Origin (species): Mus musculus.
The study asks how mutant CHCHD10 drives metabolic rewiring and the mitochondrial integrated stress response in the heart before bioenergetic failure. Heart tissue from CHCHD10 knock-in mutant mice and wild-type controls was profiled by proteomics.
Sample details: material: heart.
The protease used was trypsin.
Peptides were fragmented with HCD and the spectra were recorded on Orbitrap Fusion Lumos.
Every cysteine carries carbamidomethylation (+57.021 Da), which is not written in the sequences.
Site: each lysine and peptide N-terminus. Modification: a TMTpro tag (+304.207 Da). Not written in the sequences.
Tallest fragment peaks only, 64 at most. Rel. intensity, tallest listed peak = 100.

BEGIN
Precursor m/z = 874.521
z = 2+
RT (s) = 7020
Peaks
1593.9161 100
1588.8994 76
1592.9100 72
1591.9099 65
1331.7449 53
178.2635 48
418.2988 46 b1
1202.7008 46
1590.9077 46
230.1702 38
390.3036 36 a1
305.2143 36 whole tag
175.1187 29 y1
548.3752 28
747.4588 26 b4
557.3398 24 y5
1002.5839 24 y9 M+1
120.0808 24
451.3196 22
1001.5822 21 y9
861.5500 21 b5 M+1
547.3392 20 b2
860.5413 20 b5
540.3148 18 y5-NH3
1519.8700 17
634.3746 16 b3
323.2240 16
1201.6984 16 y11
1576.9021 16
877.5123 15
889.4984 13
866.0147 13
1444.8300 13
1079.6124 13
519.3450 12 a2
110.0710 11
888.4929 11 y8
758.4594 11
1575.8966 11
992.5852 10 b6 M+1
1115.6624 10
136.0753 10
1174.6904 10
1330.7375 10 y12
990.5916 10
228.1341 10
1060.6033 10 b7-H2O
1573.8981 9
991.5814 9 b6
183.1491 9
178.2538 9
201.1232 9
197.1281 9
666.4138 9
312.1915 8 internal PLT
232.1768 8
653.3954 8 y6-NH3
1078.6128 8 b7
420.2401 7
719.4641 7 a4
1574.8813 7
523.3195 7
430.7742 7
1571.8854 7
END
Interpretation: IESILMSLPLTAR 99%
Modified residues: only the fixed ones
Intensity explained: 33%
Cleavages seen: 9 of 12
Species: Mus musculus
Observed mass: 1747.027 Da
Order not shown by the fragments: P9-A12